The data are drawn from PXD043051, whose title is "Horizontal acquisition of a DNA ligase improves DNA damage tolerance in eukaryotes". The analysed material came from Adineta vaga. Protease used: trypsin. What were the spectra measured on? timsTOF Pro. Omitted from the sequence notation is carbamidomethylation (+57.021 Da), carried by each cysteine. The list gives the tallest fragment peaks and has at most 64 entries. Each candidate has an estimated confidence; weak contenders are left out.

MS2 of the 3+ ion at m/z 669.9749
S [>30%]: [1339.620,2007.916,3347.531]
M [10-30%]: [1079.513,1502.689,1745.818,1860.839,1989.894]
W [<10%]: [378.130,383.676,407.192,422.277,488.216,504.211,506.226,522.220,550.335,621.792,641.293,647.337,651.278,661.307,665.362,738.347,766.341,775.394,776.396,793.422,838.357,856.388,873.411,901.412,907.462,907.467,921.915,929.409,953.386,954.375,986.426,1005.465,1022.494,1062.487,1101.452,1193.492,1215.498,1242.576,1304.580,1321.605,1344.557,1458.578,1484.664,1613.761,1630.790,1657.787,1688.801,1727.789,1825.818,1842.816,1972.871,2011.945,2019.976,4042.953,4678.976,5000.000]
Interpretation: FDDKYPYGDNQDQFKK
Estimated confidence: firm
PTMs: none
Calculated monoisotopic mass: 2006.9010 Da
Precursor mass error: +0.9 ppm
Intensity explained: 73%
Backbone bonds with an ion: 13 of 15
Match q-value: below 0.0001
Order not fixed by the main ion series: F14-K16
Peak labels: [(378.13, "b3"), (383.68, "b6^2"), (407.19, "internal-DKY"), (422.28, "y3"), (488.22, "b4-H2O"), (506.23, "b4"), (522.22, "internal-DDKY"), (550.34, "y4"), (621.79, "y10^2"), (651.28, "b5-H2O"), (661.31, "y11-H2O^2"), (665.36, "y5"), (738.35, "a6"), (766.34, "b6"), (776.40, "y6-NH3"), (793.42, "y6"), (873.41, "y14^2"), (901.41, "a7"), (907.46, "y7"), (921.92, "y15-H2O^2"), (929.41, "b7"), (986.43, "b8"), (1005.47, "y8-NH3"), (1022.49, "y8"), (1062.49, "y9-NH3"), (1079.51, "y9"), (1101.45, "b9"), (1215.50, "b10"), (1242.58, "y10"), (1339.62, "y11"), (1458.58, "b12"), (1502.69, "y12"), (1613.76, "y13-NH3"), (1630.79, "y13"), (1745.82, "y14"), (1842.82, "y15-H2O"), (1860.84, "y15"), (2007.92, "precursor")]